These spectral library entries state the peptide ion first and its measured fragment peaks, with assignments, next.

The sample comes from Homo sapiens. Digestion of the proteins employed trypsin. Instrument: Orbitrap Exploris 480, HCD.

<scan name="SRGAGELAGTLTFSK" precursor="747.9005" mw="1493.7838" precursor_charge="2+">
<data>
<p mz="129.10" RelativeIntensity="100.0" annotation="y1-H2O"/>
<p mz="120.08" RelativeIntensity="77.5" annotation="imm F"/>
<p mz="136.08" RelativeIntensity="69.9"/>
<p mz="234.15" RelativeIntensity="48.0" annotation="y2"/>
<p mz="147.11" RelativeIntensity="44.5" annotation="y1"/>
<p mz="288.12" RelativeIntensity="39.0"/>
<p mz="1114.59" RelativeIntensity="34.1" annotation="b12"/>
<p mz="130.09" RelativeIntensity="32.5" annotation="y1-NH3"/>
<p mz="169.13" RelativeIntensity="31.6"/>
<p mz="1233.66" RelativeIntensity="26.6" annotation="y13-H2O"/>
<p mz="228.46" RelativeIntensity="26.2"/>
<p mz="900.46" RelativeIntensity="23.1" annotation="b10"/>
<p mz="1261.66" RelativeIntensity="22.7" annotation="b13"/>
<p mz="738.90" RelativeIntensity="22.5" annotation="parent-H2O++"/>
<p mz="887.39" RelativeIntensity="21.2"/>
<p mz="482.26" RelativeIntensity="21.1" annotation="y4"/>
<p mz="381.21" RelativeIntensity="20.8" annotation="y3"/>
<p mz="1096.57" RelativeIntensity="20.6" annotation="b12-H2O"/>
<p mz="1013.53" RelativeIntensity="20.5" annotation="b11"/>
<p mz="742.38" RelativeIntensity="20.1" annotation="b8"/>
<p mz="212.10" RelativeIntensity="19.3"/>
<p mz="175.12" RelativeIntensity="18.7"/>
<p mz="155.08" RelativeIntensity="18.5"/>
<p mz="173.13" RelativeIntensity="17.7"/>
<p mz="739.38" RelativeIntensity="17.3" annotation="parent-NH3++"/>
<p mz="799.40" RelativeIntensity="16.4" annotation="b9"/>
<p mz="671.34" RelativeIntensity="15.8" annotation="b7"/>
<p mz="296.13" RelativeIntensity="15.7"/>
<p mz="985.54" RelativeIntensity="15.7" annotation="a11"/>
<p mz="539.78" RelativeIntensity="14.5"/>
<p mz="1086.59" RelativeIntensity="14.2" annotation="a12"/>
<p mz="548.79" RelativeIntensity="14.2" annotation="b12-H2O++"/>
<p mz="557.79" RelativeIntensity="13.2" annotation="b12++"/>
<p mz="802.40" RelativeIntensity="12.6"/>
<p mz="157.10" RelativeIntensity="12.2"/>
<p mz="197.13" RelativeIntensity="12.2"/>
<p mz="1348.68" RelativeIntensity="11.4" annotation="b14"/>
<p mz="1070.55" RelativeIntensity="11.3"/>
<p mz="129.07" RelativeIntensity="11.0" annotation="int GA"/>
<p mz="169.10" RelativeIntensity="10.9"/>
<p mz="986.47" RelativeIntensity="10.8"/>
<p mz="1133.52" RelativeIntensity="10.8"/>
<p mz="225.10" RelativeIntensity="10.6"/>
<p mz="294.18" RelativeIntensity="10.6"/>
<p mz="1014.55" RelativeIntensity="10.5"/>
<p mz="295.14" RelativeIntensity="10.4"/>
<p mz="450.73" RelativeIntensity="10.4" annotation="b10++"/>
<p mz="185.09" RelativeIntensity="10.3"/>
<p mz="719.37" RelativeIntensity="10.2"/>
<p mz="216.10" RelativeIntensity="10.0"/>
<p mz="794.40" RelativeIntensity="9.8"/>
<p mz="730.37" RelativeIntensity="9.7"/>
<p mz="1133.03" RelativeIntensity="9.5"/>
<p mz="753.41" RelativeIntensity="9.5" annotation="y7"/>
<p mz="201.12" RelativeIntensity="9.5"/>
<p mz="395.20" RelativeIntensity="9.5"/>
<p mz="824.44" RelativeIntensity="9.3" annotation="y8"/>
<p mz="254.15" RelativeIntensity="9.2"/>
<p mz="958.44" RelativeIntensity="9.1"/>
<p mz="237.13" RelativeIntensity="8.9"/>
<p mz="226.12" RelativeIntensity="8.8"/>
<p mz="714.38" RelativeIntensity="8.8"/>
<p mz="740.35" RelativeIntensity="8.6"/>
<p mz="199.11" RelativeIntensity="8.6"/>
</data>
</scan>
Match confidence: secure, 99%

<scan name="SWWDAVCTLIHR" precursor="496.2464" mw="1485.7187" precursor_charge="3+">
<data>
<p mz="246.12" RelativeIntensity="100.0" annotation="a2"/>
<p mz="742.40" RelativeIntensity="91.6" annotation="y6"/>
<p mz="159.09" RelativeIntensity="88.1" annotation="imm W"/>
<p mz="228.46" RelativeIntensity="61.8"/>
<p mz="132.08" RelativeIntensity="58.3"/>
<p mz="187.09" RelativeIntensity="57.3"/>
<p mz="274.12" RelativeIntensity="41.3" annotation="b2"/>
<p mz="912.51" RelativeIntensity="37.8" annotation="y8"/>
<p mz="130.07" RelativeIntensity="32.2"/>
<p mz="841.47" RelativeIntensity="32.2" annotation="y7"/>
<p mz="1027.54" RelativeIntensity="32.1" annotation="y9"/>
<p mz="175.12" RelativeIntensity="31.8" annotation="y1"/>
<p mz="425.26" RelativeIntensity="31.3" annotation="y3"/>
<p mz="639.39" RelativeIntensity="31.0" annotation="y5"/>
<p mz="302.11" RelativeIntensity="26.6" annotation="int WD"/>
<p mz="312.18" RelativeIntensity="25.8" annotation="y2"/>
<p mz="373.15" RelativeIntensity="23.5" annotation="int WDA"/>
<p mz="538.35" RelativeIntensity="22.6" annotation="y4"/>
<p mz="285.09" RelativeIntensity="22.0"/>
<p mz="136.08" RelativeIntensity="20.1"/>
<p mz="170.06" RelativeIntensity="18.4"/>
<p mz="228.49" RelativeIntensity="14.2"/>
<p mz="120.08" RelativeIntensity="12.0"/>
<p mz="598.80" RelativeIntensity="11.1" annotation="y10-NH3++"/>
<p mz="328.13" RelativeIntensity="9.0"/>
<p mz="356.12" RelativeIntensity="8.6"/>
<p mz="477.82" RelativeIntensity="8.1"/>
<p mz="143.12" RelativeIntensity="7.6" annotation="int AV-CO"/>
<p mz="295.15" RelativeIntensity="7.4" annotation="y2-NH3"/>
<p mz="159.08" RelativeIntensity="7.2"/>
<p mz="269.11" RelativeIntensity="7.0"/>
<p mz="129.10" RelativeIntensity="6.6"/>
<p mz="229.10" RelativeIntensity="6.1"/>
<p mz="202.09" RelativeIntensity="6.1"/>
<p mz="286.14" RelativeIntensity="5.6" annotation="int DAV"/>
<p mz="214.10" RelativeIntensity="5.3"/>
<p mz="256.11" RelativeIntensity="5.2" annotation="b2-H2O"/>
<p mz="340.19" RelativeIntensity="5.1"/>
<p mz="183.09" RelativeIntensity="4.4"/>
<p mz="252.15" RelativeIntensity="4.4"/>
<p mz="514.27" RelativeIntensity="4.2" annotation="y9++"/>
<p mz="158.08" RelativeIntensity="4.1"/>
<p mz="371.70" RelativeIntensity="3.9" annotation="y6++"/>
<p mz="171.11" RelativeIntensity="3.9" annotation="int AV"/>
<p mz="1172.15" RelativeIntensity="3.8"/>
<p mz="203.09" RelativeIntensity="3.8" annotation="int VC"/>
<p mz="421.23" RelativeIntensity="3.8"/>
<p mz="201.10" RelativeIntensity="3.7"/>
<p mz="591.32" RelativeIntensity="3.6"/>
<p mz="459.82" RelativeIntensity="3.6"/>
<p mz="549.26" RelativeIntensity="3.6"/>
<p mz="725.38" RelativeIntensity="3.5" annotation="y6-NH3"/>
<p mz="176.71" RelativeIntensity="3.3"/>
<p mz="628.24" RelativeIntensity="3.2"/>
<p mz="427.20" RelativeIntensity="3.1"/>
<p mz="169.08" RelativeIntensity="3.0"/>
<p mz="249.52" RelativeIntensity="3.0"/>
</data>
</scan>
Match confidence: secure, 99%

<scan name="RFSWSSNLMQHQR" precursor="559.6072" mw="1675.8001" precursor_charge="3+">
<data>
<p mz="865.39" RelativeIntensity="100.0" annotation="b7"/>
<p mz="699.34" RelativeIntensity="86.2" annotation="y5"/>
<p mz="568.29" RelativeIntensity="81.4" annotation="y4"/>
<p mz="735.39" RelativeIntensity="68.2"/>
<p mz="440.24" RelativeIntensity="50.1" annotation="y3"/>
<p mz="175.12" RelativeIntensity="37.0" annotation="y1"/>
<p mz="751.35" RelativeIntensity="29.8" annotation="b6"/>
<p mz="129.10" RelativeIntensity="28.2"/>
<p mz="950.48" RelativeIntensity="27.4" annotation="a8"/>
<p mz="812.42" RelativeIntensity="25.0" annotation="y6"/>
<p mz="978.48" RelativeIntensity="24.5" annotation="b8"/>
<p mz="130.07" RelativeIntensity="24.3"/>
<p mz="664.32" RelativeIntensity="22.6" annotation="b5"/>
<p mz="173.09" RelativeIntensity="22.5"/>
<p mz="303.18" RelativeIntensity="22.0" annotation="y2"/>
<p mz="732.27" RelativeIntensity="21.5"/>
<p mz="551.27" RelativeIntensity="20.7" annotation="y4-NH3"/>
<p mz="733.33" RelativeIntensity="20.6"/>
<p mz="848.49" RelativeIntensity="20.3"/>
<p mz="201.09" RelativeIntensity="19.6"/>
<p mz="648.36" RelativeIntensity="19.0"/>
<p mz="228.48" RelativeIntensity="18.5"/>
<p mz="709.32" RelativeIntensity="18.2"/>
<p mz="837.40" RelativeIntensity="16.8" annotation="a7"/>
<p mz="919.51" RelativeIntensity="16.6"/>
<p mz="577.29" RelativeIntensity="16.5" annotation="b4"/>
<p mz="615.38" RelativeIntensity="15.7"/>
<p mz="682.31" RelativeIntensity="15.7" annotation="y5-NH3"/>
<p mz="646.31" RelativeIntensity="14.0" annotation="b5-H2O"/>
<p mz="220.62" RelativeIntensity="13.9" annotation="y3++"/>
<p mz="363.19" RelativeIntensity="13.1"/>
<p mz="272.12" RelativeIntensity="12.7"/>
<p mz="926.46" RelativeIntensity="12.1" annotation="y7"/>
<p mz="159.09" RelativeIntensity="12.0" annotation="imm W"/>
<p mz="157.13" RelativeIntensity="11.8"/>
<p mz="350.17" RelativeIntensity="11.3" annotation="y5++"/>
<p mz="723.35" RelativeIntensity="10.8" annotation="a6"/>
<p mz="120.08" RelativeIntensity="10.3" annotation="imm F"/>
<p mz="535.26" RelativeIntensity="10.3"/>
<p mz="202.08" RelativeIntensity="9.6" annotation="int SN"/>
<p mz="547.31" RelativeIntensity="9.6"/>
<p mz="391.21" RelativeIntensity="9.6" annotation="b3"/>
<p mz="550.29" RelativeIntensity="9.4" annotation="y4-H2O"/>
<p mz="275.65" RelativeIntensity="9.4"/>
<p mz="275.15" RelativeIntensity="9.1"/>
<p mz="553.93" RelativeIntensity="9.1" annotation="parent-NH3+++"/>
<p mz="822.40" RelativeIntensity="8.8"/>
<p mz="276.14" RelativeIntensity="8.4"/>
<p mz="500.36" RelativeIntensity="8.4"/>
<p mz="183.08" RelativeIntensity="8.3"/>
<p mz="155.08" RelativeIntensity="8.1"/>
<p mz="768.38" RelativeIntensity="7.6"/>
<p mz="476.27" RelativeIntensity="7.4"/>
<p mz="136.08" RelativeIntensity="7.3"/>
<p mz="1237.59" RelativeIntensity="7.2" annotation="b10"/>
<p mz="226.12" RelativeIntensity="7.1"/>
<p mz="1109.52" RelativeIntensity="7.0" annotation="b9"/>
<p mz="517.24" RelativeIntensity="6.7"/>
<p mz="266.13" RelativeIntensity="6.6" annotation="int QH"/>
<p mz="553.29" RelativeIntensity="6.5"/>
<p mz="710.33" RelativeIntensity="6.3"/>
<p mz="147.11" RelativeIntensity="6.3"/>
<p mz="217.14" RelativeIntensity="6.3"/>
<p mz="549.29" RelativeIntensity="6.0" annotation="a4"/>
</data>
</scan>
Match confidence: secure, 99%

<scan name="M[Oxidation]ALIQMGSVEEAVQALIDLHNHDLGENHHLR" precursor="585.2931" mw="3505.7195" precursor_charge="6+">
<data>
<p mz="332.16" RelativeIntensity="100.0" annotation="b3"/>
<p mz="705.69" RelativeIntensity="72.0"/>
<p mz="853.91" RelativeIntensity="70.2" annotation="y14++"/>
<p mz="910.45" RelativeIntensity="64.3" annotation="y15++"/>
<p mz="607.64" RelativeIntensity="61.5" annotation="y15+++ M+1"/>
<p mz="573.31" RelativeIntensity="57.7" annotation="b5"/>
<p mz="219.08" RelativeIntensity="56.8" annotation="b2"/>
<p mz="445.25" RelativeIntensity="55.1" annotation="b4"/>
<p mz="862.43" RelativeIntensity="47.1" annotation="y7"/>
<p mz="796.40" RelativeIntensity="46.3" annotation="y13++"/>
<p mz="607.30" RelativeIntensity="46.0" annotation="y15+++"/>
<p mz="739.85" RelativeIntensity="44.6" annotation="y12++"/>
<p mz="159.11" RelativeIntensity="44.5"/>
<p mz="1002.51" RelativeIntensity="44.0" annotation="y17++"/>
<p mz="259.09" RelativeIntensity="43.7" annotation="int EE"/>
<p mz="669.01" RelativeIntensity="39.9" annotation="y17+++ M+1"/>
<p mz="975.51" RelativeIntensity="38.0" annotation="y8"/>
<p mz="157.13" RelativeIntensity="37.2" annotation="int AL-CO"/>
<p mz="671.32" RelativeIntensity="37.1" annotation="y11++"/>
<p mz="967.00" RelativeIntensity="36.8" annotation="y16++"/>
<p mz="1058.53" RelativeIntensity="36.1"/>
<p mz="845.40" RelativeIntensity="36.0" annotation="y7-NH3"/>
<p mz="175.12" RelativeIntensity="35.4" annotation="y1"/>
<p mz="425.26" RelativeIntensity="34.3" annotation="y3"/>
<p mz="569.61" RelativeIntensity="34.1" annotation="y14+++"/>
<p mz="124.04" RelativeIntensity="33.4"/>
<p mz="705.36" RelativeIntensity="31.5"/>
<p mz="199.18" RelativeIntensity="31.3"/>
<p mz="229.12" RelativeIntensity="30.4" annotation="int VE"/>
<p mz="304.17" RelativeIntensity="30.4" annotation="a3"/>
<p mz="143.12" RelativeIntensity="29.5"/>
<p mz="1090.54" RelativeIntensity="28.9" annotation="y9"/>
<p mz="201.12" RelativeIntensity="28.6" annotation="int VE-CO"/>
<p mz="330.13" RelativeIntensity="28.5" annotation="int EEA"/>
<p mz="668.68" RelativeIntensity="27.6" annotation="y17+++"/>
<p mz="228.47" RelativeIntensity="27.1"/>
<p mz="531.27" RelativeIntensity="27.0" annotation="y13+++"/>
<p mz="1227.60" RelativeIntensity="26.7" annotation="y10"/>
<p mz="645.00" RelativeIntensity="26.4" annotation="y16+++"/>
<p mz="488.26" RelativeIntensity="26.1" annotation="y8++"/>
<p mz="908.51" RelativeIntensity="26.0"/>
<p mz="1058.04" RelativeIntensity="25.3" annotation="y18-NH3++"/>
<p mz="312.12" RelativeIntensity="24.9" annotation="int EEA-H2O"/>
<p mz="120.08" RelativeIntensity="24.6"/>
<p mz="676.37" RelativeIntensity="23.7" annotation="y5"/>
<p mz="795.43" RelativeIntensity="22.3"/>
<p mz="830.39" RelativeIntensity="21.7" annotation="b8-H2O"/>
<p mz="288.20" RelativeIntensity="21.7" annotation="y2"/>
<p mz="1341.64" RelativeIntensity="21.4" annotation="y11"/>
<p mz="185.13" RelativeIntensity="21.0" annotation="int AL"/>
<p mz="241.08" RelativeIntensity="20.8" annotation="int EE-H2O"/>
<p mz="614.30" RelativeIntensity="20.8" annotation="y10++"/>
<p mz="226.12" RelativeIntensity="20.5"/>
<p mz="299.17" RelativeIntensity="20.2" annotation="int AVQ"/>
<p mz="958.48" RelativeIntensity="20.2" annotation="y8-NH3"/>
<p mz="228.13" RelativeIntensity="20.1" annotation="int VQ"/>
<p mz="155.08" RelativeIntensity="19.2" annotation="b2-CH4SO"/>
<p mz="1007.58" RelativeIntensity="19.2"/>
<p mz="529.76" RelativeIntensity="18.6"/>
<p mz="252.11" RelativeIntensity="18.5" annotation="int HN"/>
<p mz="493.57" RelativeIntensity="18.4" annotation="y12+++"/>
<p mz="172.11" RelativeIntensity="18.3"/>
<p mz="731.35" RelativeIntensity="18.2" annotation="y12-NH3++"/>
<p mz="700.02" RelativeIntensity="17.9"/>
</data>
</scan>
Match confidence: secure, 99%

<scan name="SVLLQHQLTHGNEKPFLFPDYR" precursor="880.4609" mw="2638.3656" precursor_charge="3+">
<data>
<p mz="338.18" RelativeIntensity="100.0" annotation="y2"/>
<p mz="1054.54" RelativeIntensity="97.4" annotation="y8"/>
<p mz="1225.53" RelativeIntensity="58.4"/>
<p mz="1388.59" RelativeIntensity="56.0"/>
<p mz="273.12" RelativeIntensity="54.2"/>
<p mz="991.43" RelativeIntensity="45.4"/>
<p mz="300.19" RelativeIntensity="43.2" annotation="b3"/>
<p mz="187.11" RelativeIntensity="39.5" annotation="b2"/>
<p mz="1303.62" RelativeIntensity="39.0"/>
<p mz="1138.50" RelativeIntensity="34.2"/>
<p mz="159.11" RelativeIntensity="28.3" annotation="a2"/>
<p mz="228.47" RelativeIntensity="24.6"/>
<p mz="372.19" RelativeIntensity="20.0" annotation="int NEK"/>
<p mz="129.10" RelativeIntensity="20.0"/>
<p mz="199.18" RelativeIntensity="17.8" annotation="int LL-CO"/>
<p mz="1302.62" RelativeIntensity="17.4"/>
<p mz="697.33" RelativeIntensity="15.8" annotation="y5"/>
<p mz="1050.03" RelativeIntensity="15.6" annotation="y17++"/>
<p mz="550.26" RelativeIntensity="15.4" annotation="y4"/>
<p mz="355.23" RelativeIntensity="13.7" annotation="int LLQ"/>
<p mz="175.12" RelativeIntensity="12.8" annotation="y1"/>
<p mz="810.41" RelativeIntensity="12.6" annotation="y6"/>
<p mz="793.43" RelativeIntensity="12.6" annotation="b14++"/>
<p mz="602.33" RelativeIntensity="12.6"/>
<p mz="1487.65" RelativeIntensity="12.5"/>
<p mz="227.18" RelativeIntensity="12.3" annotation="int LL"/>
<p mz="136.08" RelativeIntensity="11.7" annotation="imm Y"/>
<p mz="652.31" RelativeIntensity="11.6"/>
<p mz="1105.54" RelativeIntensity="11.4" annotation="y18-NH3++"/>
<p mz="934.40" RelativeIntensity="11.3"/>
<p mz="120.08" RelativeIntensity="11.1" annotation="imm F"/>
<p mz="1045.52" RelativeIntensity="10.9"/>
<p mz="1404.67" RelativeIntensity="10.0"/>
<p mz="729.38" RelativeIntensity="9.8" annotation="b13++"/>
<p mz="245.13" RelativeIntensity="9.5" annotation="int PF"/>
<p mz="1227.56" RelativeIntensity="9.4"/>
<p mz="1152.10" RelativeIntensity="9.3" annotation="b20++ M+1"/>
<p mz="957.49" RelativeIntensity="9.3" annotation="y7"/>
<p mz="473.28" RelativeIntensity="8.9"/>
<p mz="344.19" RelativeIntensity="8.7"/>
<p mz="1114.56" RelativeIntensity="8.7"/>
<p mz="413.28" RelativeIntensity="8.5" annotation="b4"/>
<p mz="917.45" RelativeIntensity="8.5" annotation="y15++"/>
<p mz="232.14" RelativeIntensity="8.3"/>
<p mz="1482.75" RelativeIntensity="8.2" annotation="y12"/>
<p mz="1170.59" RelativeIntensity="8.1" annotation="y19++"/>
<p mz="1036.47" RelativeIntensity="8.0"/>
<p mz="230.11" RelativeIntensity="7.9"/>
<p mz="1182.65" RelativeIntensity="7.5" annotation="y9"/>
<p mz="490.23" RelativeIntensity="7.5"/>
<p mz="266.13" RelativeIntensity="7.1" annotation="int QH"/>
<p mz="972.99" RelativeIntensity="7.1" annotation="y16-NH3++"/>
<p mz="1035.46" RelativeIntensity="7.0"/>
<p mz="981.50" RelativeIntensity="6.8" annotation="y16++"/>
<p mz="1483.73" RelativeIntensity="6.8"/>
<p mz="831.39" RelativeIntensity="6.7"/>
<p mz="806.46" RelativeIntensity="6.7" annotation="b7"/>
<p mz="242.15" RelativeIntensity="6.5" annotation="int LQ"/>
<p mz="391.16" RelativeIntensity="6.5"/>
<p mz="145.06" RelativeIntensity="6.5"/>
<p mz="729.87" RelativeIntensity="6.2"/>
<p mz="1151.60" RelativeIntensity="6.0" annotation="b20++"/>
<p mz="720.34" RelativeIntensity="6.0"/>
<p mz="717.35" RelativeIntensity="5.8"/>
</data>
</scan>
Match confidence: secure, 99%